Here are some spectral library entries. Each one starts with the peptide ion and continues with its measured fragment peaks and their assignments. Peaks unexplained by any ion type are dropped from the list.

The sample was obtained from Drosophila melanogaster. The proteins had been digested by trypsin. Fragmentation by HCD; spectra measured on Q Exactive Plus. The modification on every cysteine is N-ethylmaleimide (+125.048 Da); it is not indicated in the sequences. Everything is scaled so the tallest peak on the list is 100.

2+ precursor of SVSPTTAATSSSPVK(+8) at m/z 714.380
(137.12,6) y1-18; (155.13,11) y1;
(157.10,8) SP-28 internal; (159.11,59) a2;
(171.11,7) PT-28 internal; (185.09,13) SP internal;
(187.11,58) b2; (199.11,15) PT internal;
(274.14,29) b3; (351.25,10) y3;
(371.19,6) b4; (520.28,11) y11-18^2;
(568.81,15) y12-18^2; (577.81,100) y12^2;
(612.32,21) y13-18^2; (621.33,68) y13^2;
(705.37,6) precursor-18^2; (784.43,45) y8;
(855.47,37) y9; (956.51,34) y10;
(1057.56,23) y11; (1154.61,56) y12;
(1241.65,39) y13
ID confidence: near certain